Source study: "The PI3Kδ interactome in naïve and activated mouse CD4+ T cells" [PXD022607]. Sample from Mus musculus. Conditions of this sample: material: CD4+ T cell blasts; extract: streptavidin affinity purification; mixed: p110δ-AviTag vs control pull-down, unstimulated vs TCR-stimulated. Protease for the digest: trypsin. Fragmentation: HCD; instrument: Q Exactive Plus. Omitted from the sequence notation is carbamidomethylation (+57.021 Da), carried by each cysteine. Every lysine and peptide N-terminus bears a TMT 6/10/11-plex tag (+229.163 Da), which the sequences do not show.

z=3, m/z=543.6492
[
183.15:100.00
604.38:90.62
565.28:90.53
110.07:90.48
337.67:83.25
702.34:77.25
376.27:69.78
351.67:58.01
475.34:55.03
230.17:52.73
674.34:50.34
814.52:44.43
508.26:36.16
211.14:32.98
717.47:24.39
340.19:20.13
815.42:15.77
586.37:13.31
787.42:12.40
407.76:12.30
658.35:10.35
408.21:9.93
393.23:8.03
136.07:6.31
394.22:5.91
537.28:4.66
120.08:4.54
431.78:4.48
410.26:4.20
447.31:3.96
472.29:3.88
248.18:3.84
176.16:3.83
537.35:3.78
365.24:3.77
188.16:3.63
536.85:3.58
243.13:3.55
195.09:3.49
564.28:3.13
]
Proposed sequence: YDGHLPIEVK 99%
Modified residues: only the fixed ones
Chemical formula: C70[13C]8H123N15[15N]2O20
Calculated mass: 1627.9339 Da
Mass error: -5.0 ppm
Explained intensity: 87%
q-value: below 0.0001
From protein: Nicotinamide phosphoribosyltransferase (Nampt, Q99KQ4)
Observed mass: 1627.926 Da
Interpreted peaks: 376.27 is y1, 475.34 is y2, 604.38 is y3, 717.47 is y4, 814.52 is y5, 407.76 is y5^2+, 393.23 is b1, 508.26 is b2, 565.28 is b3, 702.34 is b4, 351.67 is b4^2+, 815.42 is b5, 408.21 is b5^2+, 586.37 is y3-18, 365.24 is a1, 537.28 is a3, 674.34 is a4, 787.42 is a5, 183.15 is int LP-28, 195.09 is int GH, 211.14 is int LP, 243.13 is int IE, 340.19 is int PIE, 110.07 is Imm-H, 136.07 is Imm-Y, 230.17 is tag ion